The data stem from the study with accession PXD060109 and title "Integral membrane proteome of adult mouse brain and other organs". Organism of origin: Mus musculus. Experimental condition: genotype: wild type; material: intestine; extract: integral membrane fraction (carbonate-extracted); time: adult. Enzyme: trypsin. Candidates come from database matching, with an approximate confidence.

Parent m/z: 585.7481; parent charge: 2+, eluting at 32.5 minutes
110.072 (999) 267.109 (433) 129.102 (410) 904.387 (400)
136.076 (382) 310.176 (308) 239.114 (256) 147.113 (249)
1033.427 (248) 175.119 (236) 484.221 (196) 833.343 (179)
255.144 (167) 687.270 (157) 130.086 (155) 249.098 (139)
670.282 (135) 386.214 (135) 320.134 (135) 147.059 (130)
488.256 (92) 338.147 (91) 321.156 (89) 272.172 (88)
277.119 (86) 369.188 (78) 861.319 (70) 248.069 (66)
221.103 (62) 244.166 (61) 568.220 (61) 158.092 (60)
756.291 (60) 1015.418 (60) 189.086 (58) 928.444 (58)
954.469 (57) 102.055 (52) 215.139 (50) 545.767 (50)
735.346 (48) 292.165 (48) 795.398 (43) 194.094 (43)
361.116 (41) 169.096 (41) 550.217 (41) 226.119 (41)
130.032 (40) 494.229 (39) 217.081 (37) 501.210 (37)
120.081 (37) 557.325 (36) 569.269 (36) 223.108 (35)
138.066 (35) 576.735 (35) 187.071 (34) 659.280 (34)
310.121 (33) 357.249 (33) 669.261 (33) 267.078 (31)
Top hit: HEAYGEC(pam)YK
Conf.: 90%
Elemental formula: C51H71N13O17S; Calculated mass: 1169.4812 Da; Mass error: +0.4 ppm; Cleavages seen: 7 of 8; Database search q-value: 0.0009; Protein match: Collagen alpha-2(VI) chain (Col6a2, Q02788); Protein positions: 255-263; Residues the ladder does not order: G5-E6
Assignments: 102.055 imm. E; 110.072 imm. H; 129.102 y1-H2O; 130.086 y1-NH3; 136.076 imm. Y; 147.113 y1; 187.071 internal GE; 239.114 a2; 249.098 b2-H2O; 267.109 b2; 292.165 y2-H2O; 310.176 y2; 320.134 b3-H2O; 338.147 b3; 361.116 internal GEC(pam); 484.221 y3; 501.210 b4; 576.735 precursor-H2O^2; 659.280 a6; 669.261 b6-H2O; 670.282 y5; 687.270 b6; 833.343 y6; 861.319 b7; 904.387 y7; 1015.418 y8-H2O; 1033.427 y8